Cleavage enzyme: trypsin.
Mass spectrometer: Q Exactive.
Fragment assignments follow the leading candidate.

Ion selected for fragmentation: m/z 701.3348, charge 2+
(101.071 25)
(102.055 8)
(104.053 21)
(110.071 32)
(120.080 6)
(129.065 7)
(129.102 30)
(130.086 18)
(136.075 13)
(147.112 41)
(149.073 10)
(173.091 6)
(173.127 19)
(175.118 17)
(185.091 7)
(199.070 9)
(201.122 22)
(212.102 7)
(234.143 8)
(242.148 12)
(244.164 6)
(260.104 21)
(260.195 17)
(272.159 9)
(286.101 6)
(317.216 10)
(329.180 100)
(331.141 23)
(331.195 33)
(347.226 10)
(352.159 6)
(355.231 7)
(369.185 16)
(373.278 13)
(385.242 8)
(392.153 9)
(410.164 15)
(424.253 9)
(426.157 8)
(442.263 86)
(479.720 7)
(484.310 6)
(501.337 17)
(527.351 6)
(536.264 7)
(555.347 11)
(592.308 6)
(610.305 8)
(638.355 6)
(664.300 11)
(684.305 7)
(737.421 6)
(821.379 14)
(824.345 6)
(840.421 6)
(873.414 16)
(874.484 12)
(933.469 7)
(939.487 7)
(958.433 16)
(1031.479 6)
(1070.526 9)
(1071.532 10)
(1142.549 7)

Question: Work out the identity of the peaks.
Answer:
  147.112 y1 +K
  260.195 y2 +L
  347.226 y3 +S
  592.308 y5 +NM
  821.379 y7 +ND
  958.433 y8 +H
  479.720 y8++
  536.264 y9++ +L
  1142.549 y10 +A
  260.104 b2 +MQ
  331.141 b3 +A
  129.102 y1-H2O
  130.086 y1-NH3
  101.071 immonium Q
  104.053 immonium M
  110.071 immonium H

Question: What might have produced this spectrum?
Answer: MQALHNDNMSLK, probability 99%